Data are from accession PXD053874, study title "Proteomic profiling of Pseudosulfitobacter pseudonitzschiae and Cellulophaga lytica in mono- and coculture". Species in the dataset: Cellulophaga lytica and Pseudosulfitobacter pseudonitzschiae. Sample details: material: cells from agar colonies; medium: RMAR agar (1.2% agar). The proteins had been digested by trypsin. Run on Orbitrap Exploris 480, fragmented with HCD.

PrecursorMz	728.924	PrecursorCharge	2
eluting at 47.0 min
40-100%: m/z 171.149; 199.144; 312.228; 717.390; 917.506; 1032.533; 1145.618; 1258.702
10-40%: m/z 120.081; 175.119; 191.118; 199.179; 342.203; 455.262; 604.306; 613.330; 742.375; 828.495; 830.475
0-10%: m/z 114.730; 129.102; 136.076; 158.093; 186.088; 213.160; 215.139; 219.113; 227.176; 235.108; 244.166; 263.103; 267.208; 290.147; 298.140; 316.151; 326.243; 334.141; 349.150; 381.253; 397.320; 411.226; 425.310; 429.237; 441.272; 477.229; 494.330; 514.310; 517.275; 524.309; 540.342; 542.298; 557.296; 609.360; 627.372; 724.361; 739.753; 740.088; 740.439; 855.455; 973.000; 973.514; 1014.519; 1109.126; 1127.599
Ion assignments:
  175.119 y_1
  290.147 y_2
  517.275 y_4
  604.306 y_5
  717.390 y_6
  830.475 y_7
  917.506 y_8
  1032.533 y_9
  1145.618 y_10
  1258.702 y_11
  199.144 b_2
  312.228 b_3
  425.310 b_4
  540.342 b_5
  627.372 b_6
  158.093 y_1-NH3
  1014.519 y_9-H2O
  1127.599 y_10-H2O
  609.360 b_6-H2O
  171.149 a_2
  397.320 a_4
  199.179 internal LL-CO
  213.160 internal VL
  227.176 internal LL
  298.140 internal LDS-H2O
  316.151 internal LDS
  326.243 internal VLL
  342.203 internal LLD
  429.237 internal LLDS
  441.272 internal VLLD
Possible identities: {"VVLLDSIISNIDR": "very high"}
Explained intensity: 76%; Bond coverage: 10 of 12; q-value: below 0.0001; Source protein: HipA-like kinase domain-containing protein (Celly_1109, F0RFJ0); Residues: 126-138; Neutral mass: 1455.833 Da